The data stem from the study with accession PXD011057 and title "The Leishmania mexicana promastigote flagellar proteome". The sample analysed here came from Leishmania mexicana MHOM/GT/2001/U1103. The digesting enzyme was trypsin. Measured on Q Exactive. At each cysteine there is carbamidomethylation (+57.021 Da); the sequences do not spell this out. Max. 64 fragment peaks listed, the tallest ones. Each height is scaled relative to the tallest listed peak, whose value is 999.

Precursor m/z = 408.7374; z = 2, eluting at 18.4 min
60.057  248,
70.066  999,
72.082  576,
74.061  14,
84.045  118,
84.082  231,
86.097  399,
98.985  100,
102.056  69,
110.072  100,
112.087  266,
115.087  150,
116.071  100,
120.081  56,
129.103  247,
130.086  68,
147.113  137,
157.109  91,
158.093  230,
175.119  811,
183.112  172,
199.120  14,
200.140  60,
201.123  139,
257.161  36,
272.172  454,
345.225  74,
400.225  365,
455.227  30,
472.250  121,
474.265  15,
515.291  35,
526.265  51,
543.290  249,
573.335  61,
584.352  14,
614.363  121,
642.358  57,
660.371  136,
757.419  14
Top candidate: RSVEAVR (confident)
Modified residues: none
Formula: C33H61N13O11
Error: -1.3 ppm
Explained intensity: 49%
Backbone bonds with an ion: 6 of 6
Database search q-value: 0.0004
Identified fragments: 175.12 y1, 345.23 y3, 474.27 y4, 573.34 y5, 660.37 y6, 472.25 b4, 543.29 b5, 642.36 b6, 157.11 y1-H2O, 158.09 y1-NH3, 257.16 y2-NH3, 455.23 b4-NH3, 526.27 b5-NH3, 515.29 a5, 614.36 a6, 400.23 prec-NH3(2+), 72.08 immonium V, 84.05 immonium E-H2O, 102.06 immonium E, 112.09 immonium R-NH3